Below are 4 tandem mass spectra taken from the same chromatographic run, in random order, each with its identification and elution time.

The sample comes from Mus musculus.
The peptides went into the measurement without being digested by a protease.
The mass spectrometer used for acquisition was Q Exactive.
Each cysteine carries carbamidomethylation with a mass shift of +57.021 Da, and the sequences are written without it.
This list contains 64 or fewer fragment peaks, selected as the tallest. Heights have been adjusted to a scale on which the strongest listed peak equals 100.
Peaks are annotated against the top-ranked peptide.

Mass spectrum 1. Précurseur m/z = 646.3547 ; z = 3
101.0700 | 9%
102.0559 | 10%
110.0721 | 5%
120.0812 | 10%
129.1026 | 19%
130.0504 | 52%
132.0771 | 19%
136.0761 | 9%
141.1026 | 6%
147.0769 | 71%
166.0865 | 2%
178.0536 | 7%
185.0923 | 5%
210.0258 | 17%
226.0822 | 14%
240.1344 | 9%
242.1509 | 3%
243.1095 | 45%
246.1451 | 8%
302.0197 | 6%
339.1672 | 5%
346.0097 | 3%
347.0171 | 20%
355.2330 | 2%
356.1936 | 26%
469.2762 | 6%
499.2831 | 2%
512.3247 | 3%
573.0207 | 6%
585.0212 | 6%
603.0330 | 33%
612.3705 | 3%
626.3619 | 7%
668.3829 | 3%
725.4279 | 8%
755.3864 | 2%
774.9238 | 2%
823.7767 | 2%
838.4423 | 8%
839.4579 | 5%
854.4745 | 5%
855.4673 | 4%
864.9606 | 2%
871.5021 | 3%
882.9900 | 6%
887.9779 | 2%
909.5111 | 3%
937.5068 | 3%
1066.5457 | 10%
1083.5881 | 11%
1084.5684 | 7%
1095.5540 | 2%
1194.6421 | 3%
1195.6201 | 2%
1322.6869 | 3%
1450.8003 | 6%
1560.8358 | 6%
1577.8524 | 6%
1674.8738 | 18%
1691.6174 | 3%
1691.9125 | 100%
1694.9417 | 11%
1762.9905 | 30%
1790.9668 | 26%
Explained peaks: 147.0769 (y1), 246.1451 (y2), 871.5021 (y7), 1083.5881 (y9), 1694.9417 (y14), 243.1095 (b2), 356.1936 (b3), 469.2762 (b4), 725.4279 (b6), 854.4745 (b7), 1066.5457 (b9), 668.3829 (b11++), 1577.8524 (b13), 1691.9125 (b14), 1790.9668 (b15), 130.0504 (y1-NH3), 1322.6869 (y11-H2O), 839.4579 (y14-NH3++), 226.0822 (b2-NH3), 339.1672 (b3-NH3), 1560.8358 (b13-NH3), 1674.8738 (b14-NH3), 1762.9905 (a15), 242.1509 (QL internal), 355.2330 (QLL internal), 101.0700 (Q immonium), 102.0559 (E immonium)
Best match: NQLLQKEPDLRLENVQ [99%]
Elution time: 41.8 minutes

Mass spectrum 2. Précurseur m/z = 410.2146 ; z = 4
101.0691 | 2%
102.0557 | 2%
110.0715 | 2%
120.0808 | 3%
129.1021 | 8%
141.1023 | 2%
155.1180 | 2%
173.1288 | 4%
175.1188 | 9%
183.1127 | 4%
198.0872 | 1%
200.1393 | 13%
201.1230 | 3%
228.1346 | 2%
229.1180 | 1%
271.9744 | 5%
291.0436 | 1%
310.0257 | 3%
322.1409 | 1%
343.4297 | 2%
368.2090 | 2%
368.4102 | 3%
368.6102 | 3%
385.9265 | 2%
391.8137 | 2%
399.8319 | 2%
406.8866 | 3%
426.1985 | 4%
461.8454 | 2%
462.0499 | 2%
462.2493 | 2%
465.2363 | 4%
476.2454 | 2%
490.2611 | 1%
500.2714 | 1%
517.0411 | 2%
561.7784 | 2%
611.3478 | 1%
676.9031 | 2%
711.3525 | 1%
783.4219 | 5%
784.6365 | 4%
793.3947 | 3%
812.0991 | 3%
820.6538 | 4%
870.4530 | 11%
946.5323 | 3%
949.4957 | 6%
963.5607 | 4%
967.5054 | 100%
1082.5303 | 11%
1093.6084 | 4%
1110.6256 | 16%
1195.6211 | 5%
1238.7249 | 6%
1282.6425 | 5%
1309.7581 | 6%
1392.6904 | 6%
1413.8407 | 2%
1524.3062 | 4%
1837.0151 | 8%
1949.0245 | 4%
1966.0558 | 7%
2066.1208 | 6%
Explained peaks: 175.1188 (y1), 490.2611 (y4), 783.4219 (y6), 870.4530 (y7), 967.5054 (y8), 1082.5303 (y9), 1195.6211 (y10), 1282.6425 (y11), 228.1346 (b2), 949.4957 (y8-H2O), 1392.6904 (y12-H2O), 426.1985 (b4-NH3), 200.1393 (a2), 173.1288 (SL-CO internal), 183.1127 (SL-H2O internal), 201.1230 (SL internal), 229.1180 (LD internal), 110.0715 (H immonium)
Best match: NLQSLDPSHRISDR [99%]
Elution time: 29.2 minutes

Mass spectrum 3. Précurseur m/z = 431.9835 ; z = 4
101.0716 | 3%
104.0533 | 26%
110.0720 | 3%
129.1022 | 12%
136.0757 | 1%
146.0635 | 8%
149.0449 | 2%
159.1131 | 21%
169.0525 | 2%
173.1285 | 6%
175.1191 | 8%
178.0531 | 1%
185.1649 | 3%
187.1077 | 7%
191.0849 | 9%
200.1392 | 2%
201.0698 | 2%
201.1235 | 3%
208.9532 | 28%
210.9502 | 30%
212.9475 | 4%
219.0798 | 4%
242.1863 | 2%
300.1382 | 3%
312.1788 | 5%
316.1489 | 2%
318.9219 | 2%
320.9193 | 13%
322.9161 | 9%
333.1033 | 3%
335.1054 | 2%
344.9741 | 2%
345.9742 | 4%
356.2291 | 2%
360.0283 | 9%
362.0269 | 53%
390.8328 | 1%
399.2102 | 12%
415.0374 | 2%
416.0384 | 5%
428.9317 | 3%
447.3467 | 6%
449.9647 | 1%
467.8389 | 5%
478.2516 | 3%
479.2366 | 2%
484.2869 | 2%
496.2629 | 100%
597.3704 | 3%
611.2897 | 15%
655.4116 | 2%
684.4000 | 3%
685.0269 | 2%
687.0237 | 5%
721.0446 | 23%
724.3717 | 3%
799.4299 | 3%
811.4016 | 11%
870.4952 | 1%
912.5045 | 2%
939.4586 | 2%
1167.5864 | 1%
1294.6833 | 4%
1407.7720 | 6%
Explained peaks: 175.1191 (y1), 312.1788 (y2), 399.2102 (y3), 496.2629 (y4), 611.2897 (y5), 724.3717 (y6), 811.4016 (y7), 939.4586 (y8), 1294.6833 (y11), 1407.7720 (y12), 219.0798 (b2), 478.2516 (y4-H2O), 479.2366 (y4-NH3), 201.0698 (b2-H2O), 300.1382 (b3-H2O), 191.0849 (a2), 159.1131 (SV-CO internal), 173.1285 (SL-CO internal), 187.1077 (SV internal), 201.1235 (SL internal), 242.1863 (LK internal), 316.1489 (SLD internal), 356.2291 (LKN internal), 484.2869 (KNLQ internal), 101.0716 (Q immonium), 104.0533 (M immonium), 110.0720 (H immonium)
Best match: MSVLKNLQSLDPSHR [99%]
Elution time: 40.3 minutes

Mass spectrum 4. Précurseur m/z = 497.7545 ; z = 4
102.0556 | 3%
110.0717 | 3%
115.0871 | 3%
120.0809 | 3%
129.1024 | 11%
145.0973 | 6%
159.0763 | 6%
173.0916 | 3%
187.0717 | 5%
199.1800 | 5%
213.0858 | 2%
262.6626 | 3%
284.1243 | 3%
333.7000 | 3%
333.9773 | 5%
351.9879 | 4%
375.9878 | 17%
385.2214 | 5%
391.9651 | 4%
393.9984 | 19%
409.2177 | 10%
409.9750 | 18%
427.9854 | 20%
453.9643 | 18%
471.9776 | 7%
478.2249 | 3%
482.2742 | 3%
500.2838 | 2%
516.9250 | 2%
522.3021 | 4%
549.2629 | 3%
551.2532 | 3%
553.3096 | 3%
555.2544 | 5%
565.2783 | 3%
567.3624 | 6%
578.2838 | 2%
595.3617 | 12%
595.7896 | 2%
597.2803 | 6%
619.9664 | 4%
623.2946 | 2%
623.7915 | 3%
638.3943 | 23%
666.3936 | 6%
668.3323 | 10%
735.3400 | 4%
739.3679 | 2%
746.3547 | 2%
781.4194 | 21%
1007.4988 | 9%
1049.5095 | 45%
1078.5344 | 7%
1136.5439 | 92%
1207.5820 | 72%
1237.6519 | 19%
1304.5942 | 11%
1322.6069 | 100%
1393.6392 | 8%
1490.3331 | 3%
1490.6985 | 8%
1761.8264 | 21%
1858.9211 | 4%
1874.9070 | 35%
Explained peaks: 478.2249 (y4), 549.2629 (y5), 735.3400 (y6), 1049.5095 (y9), 1136.5439 (y10), 1207.5820 (y11), 1322.6069 (y12), 1393.6392 (y13), 1490.6985 (y14), 1761.8264 (y16), 1874.9070 (y17), 595.3617 (b5), 666.3936 (b6), 333.7000 (b6++), 781.4194 (b7), 1304.5942 (y12-H2O), 199.1800 (a2), 567.3624 (a5), 638.3943 (a6), 159.0763 (AS internal), 187.0717 (AD internal), 213.0858 (DP internal), 284.1243 (DPA internal), 385.2214 (LRD internal), 482.2742 (LRDP internal), 102.0556 (E immonium)
Best match: LLRDPADASGTRWASSRE [99%]
Elution time: 30.7 minutes